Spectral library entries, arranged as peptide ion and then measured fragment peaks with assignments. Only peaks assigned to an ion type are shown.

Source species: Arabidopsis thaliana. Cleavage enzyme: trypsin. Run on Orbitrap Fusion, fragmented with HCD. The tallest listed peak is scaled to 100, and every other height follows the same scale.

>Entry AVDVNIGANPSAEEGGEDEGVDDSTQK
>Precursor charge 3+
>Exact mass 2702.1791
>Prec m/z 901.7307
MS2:
143.117: 38% [a2]
147.113: 19% [y1]
167.081: 13% [internal-PS-18]
171.113: 30% [b2]
185.092: 15% [internal-PS]
187.071: 19% [internal-EG]
187.107: 35% [internal-VD-28]
200.140: 16% [internal-NI-28]
201.088: 13% [internal-AE]
212.103: 14% [internal-NP]
214.118: 17% [internal-VN]
215.103: 17% [internal-VD]
217.081: 11% [internal-ED-28]
228.135: 22% [internal-NI]
238.119: 15% [internal-PSA-18]
245.077: 14% [internal-ED]
256.129: 18% [internal-PSA]
258.145: 31% [a3]
275.172: 14% [y2]
286.140: 100% [b3]
302.100: 18% [internal-GED]
327.204: 14% [internal-VNI]
329.145: 30% [internal-DVN]
356.193: 18% [internal-NIGA]
376.220: 20% [y3]
442.233: 14% [internal-DVNI]
463.253: 61% [y4]
482.227: 24% [b5-17]
499.251: 21% [b5]
514.214: 28% [internal-PSAEE]
578.281: 51% [y5]
612.335: 43% [b6]
693.307: 99% [y6]
792.376: 35% [y7]
849.396: 91% [y8]
916.368: 14% [y18-18^2+]
925.380: 25% [y18^2+]
960.438: 34% [y9-18]
978.438: 60% [y9]
1093.466: 54% [y10]
1279.518: 21% [y12]
1336.546: 54% [y13]
1465.597: 28% [y14]
Posterior probability: 99%